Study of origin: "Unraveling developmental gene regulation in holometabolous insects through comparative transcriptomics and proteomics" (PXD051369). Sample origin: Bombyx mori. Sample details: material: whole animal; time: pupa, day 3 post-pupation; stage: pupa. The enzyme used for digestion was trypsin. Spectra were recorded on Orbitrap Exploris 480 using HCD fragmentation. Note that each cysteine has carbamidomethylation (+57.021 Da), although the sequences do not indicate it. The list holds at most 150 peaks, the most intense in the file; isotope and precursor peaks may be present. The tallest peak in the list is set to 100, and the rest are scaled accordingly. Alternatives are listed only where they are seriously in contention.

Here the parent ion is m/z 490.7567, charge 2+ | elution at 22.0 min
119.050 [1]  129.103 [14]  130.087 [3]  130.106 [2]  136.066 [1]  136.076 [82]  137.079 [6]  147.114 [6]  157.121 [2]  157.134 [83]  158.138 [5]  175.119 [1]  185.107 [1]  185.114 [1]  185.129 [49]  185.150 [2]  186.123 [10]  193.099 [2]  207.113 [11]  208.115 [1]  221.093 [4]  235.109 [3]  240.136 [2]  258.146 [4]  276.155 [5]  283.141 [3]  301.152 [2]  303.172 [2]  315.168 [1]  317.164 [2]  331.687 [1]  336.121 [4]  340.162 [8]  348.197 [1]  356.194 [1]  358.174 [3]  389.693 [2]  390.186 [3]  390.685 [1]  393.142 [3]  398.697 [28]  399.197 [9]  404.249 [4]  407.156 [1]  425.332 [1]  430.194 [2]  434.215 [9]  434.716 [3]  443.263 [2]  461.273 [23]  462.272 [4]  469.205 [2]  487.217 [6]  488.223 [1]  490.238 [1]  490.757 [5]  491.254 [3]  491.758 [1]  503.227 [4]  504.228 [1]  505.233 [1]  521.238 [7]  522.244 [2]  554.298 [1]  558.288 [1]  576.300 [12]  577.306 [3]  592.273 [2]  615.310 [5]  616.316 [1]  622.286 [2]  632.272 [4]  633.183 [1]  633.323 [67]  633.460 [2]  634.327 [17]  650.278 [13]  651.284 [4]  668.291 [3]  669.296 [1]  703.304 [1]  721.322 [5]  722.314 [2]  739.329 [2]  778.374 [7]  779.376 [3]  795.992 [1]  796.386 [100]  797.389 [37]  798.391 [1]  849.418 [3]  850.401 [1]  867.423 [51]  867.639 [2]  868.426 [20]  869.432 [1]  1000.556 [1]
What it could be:
#1 LAYGDGKEK, 99%
Monoisotopic mass: 979.4975 Da
Precursor mass error: +1.4 ppm
Explained intensity: 87%
Cleavages seen: 8 of 8
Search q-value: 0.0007
Observed mass: 979.499 Da
Matched peaks: 129.103 (y1-H2O); 130.087 (y1-NH3); 130.106 (y1-H2O isotope); 136.076 (Imm-Y); 137.079 (Imm-Y isotope); 147.114 (y1); 157.134 (a2); 158.138 (a2 isotope); 185.129 (b2); 186.123 (internal GK); 193.099 (internal YG-CO); 207.113 (internal AY-CO); 208.115 (internal AY-CO isotope); 221.093 (internal YG); 235.109 (internal AY); 258.146 (y2-H2O); 276.155 (y2); 301.152 (internal DGK); 315.168 (internal GKE); 317.164 (y6++); 336.121 (internal YGD); 348.197 (b3); 358.174 (internal GDGK); 389.693 (y7-H2O++); 390.186 (y7-NH3++); 390.685 (y7-NH3++ isotope); 393.142 (internal YGDG); 398.697 (y7++); 399.197 (y7++ isotope); 404.249 (y3); 407.156 (internal AYGD); 430.194 (internal DGKE); 434.215 (y8++); 434.716 (y8++ isotope); 443.263 (y4-H2O); 461.273 (y4); 462.272 (y4 isotope); 490.757 (precursor++); 558.288 (y5-H2O); 576.300 (y5); 577.306 (y5 isotope); 615.310 (y6-H2O); 616.316 (y6-H2O isotope); 633.323 (y6); 634.327 (y6 isotope); 778.374 (y7-H2O); 779.376 (y7-H2O isotope); 796.386 (y7); 797.389 (y7 isotope); 798.391 (y7 2nd isotope); 849.418 (y8-H2O); 850.401 (y8-NH3); 867.423 (y8); 868.426 (y8 isotope); 869.432 (y8 2nd isotope)